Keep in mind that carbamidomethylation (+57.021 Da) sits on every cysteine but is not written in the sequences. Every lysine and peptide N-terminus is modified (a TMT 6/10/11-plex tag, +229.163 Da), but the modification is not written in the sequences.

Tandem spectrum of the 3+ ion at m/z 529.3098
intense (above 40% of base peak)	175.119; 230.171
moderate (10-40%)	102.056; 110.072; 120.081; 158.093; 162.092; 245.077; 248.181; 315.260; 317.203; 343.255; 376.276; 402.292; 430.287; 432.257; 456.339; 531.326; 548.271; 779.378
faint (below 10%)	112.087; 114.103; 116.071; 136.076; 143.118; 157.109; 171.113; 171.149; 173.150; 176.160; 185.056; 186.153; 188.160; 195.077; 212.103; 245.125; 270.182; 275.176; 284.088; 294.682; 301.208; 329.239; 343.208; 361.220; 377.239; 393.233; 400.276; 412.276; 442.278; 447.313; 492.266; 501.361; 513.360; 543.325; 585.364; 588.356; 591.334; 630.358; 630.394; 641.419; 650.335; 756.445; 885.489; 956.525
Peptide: IIGQDEAVVAVSR
Probability: 0.99
Monoisotopic mass: 1584.9038 Da
Error: +2.4 ppm
Share of listed intensity explained: 46%
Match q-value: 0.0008
Order not shown by the fragments: V11-S12
Fragment ions:
* 230.171 = cleaved tag
* 175.119 = y1
* 343.255 = b1
* 531.326 = y5
* 432.257 = y4
* 456.339 = b2
* 102.056 = Imm-E
* 158.093 = y1-NH3
* 315.260 = a1
* 343.208 = y3-H2O
* 245.125 = y2-NH3
* 361.220 = y3
* 513.360 = b3
* 641.419 = b4
* 630.394 = y6
* 756.445 = b5
* 885.489 = b6
* 157.109 = y1-H2O
* 270.182 = internal AVV
* 112.087 = Imm-R-NH3
* 956.525 = b7

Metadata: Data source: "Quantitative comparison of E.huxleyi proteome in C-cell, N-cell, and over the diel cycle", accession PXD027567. Species of origin: Emiliania huxleyi. The digest was prepared with trypsin. Instrument: Q Exactive HF (fragmentation by HCD).